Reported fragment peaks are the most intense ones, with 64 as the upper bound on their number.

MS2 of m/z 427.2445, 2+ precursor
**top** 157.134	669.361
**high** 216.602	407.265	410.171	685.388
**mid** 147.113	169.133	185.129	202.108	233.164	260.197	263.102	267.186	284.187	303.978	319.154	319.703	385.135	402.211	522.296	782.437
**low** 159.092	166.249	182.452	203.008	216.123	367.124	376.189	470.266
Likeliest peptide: ALFDFLK
Match probability: 99%
Modifications: none; Formula: C43H64N8O10; Calculated monoisotopic mass: 852.4745 Da; Bonds covered: 6 of 6; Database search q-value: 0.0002
Matched peaks:
| m/z | ion |
|---|---|
| 147.113 | y1 |
| 260.197 | y2 |
| 407.265 | y3 |
| 522.296 | y4 |
| 669.361 | y5 |
| 782.437 | y6 |
| 185.129 | b2 |
| 157.134 | a2 |
| 263.102 | internal FD |
| 376.189 | internal LFD |
| 410.171 | internal FDF |

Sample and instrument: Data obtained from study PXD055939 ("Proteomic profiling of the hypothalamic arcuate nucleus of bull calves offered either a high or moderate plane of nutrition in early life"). The sample material stems from Bos taurus. Conditions of this sample: material: hypothalamic arcuate nucleus. Proteolysis was carried out with trypsin. Data were collected with HCD fragmentation on Q Exactive HF.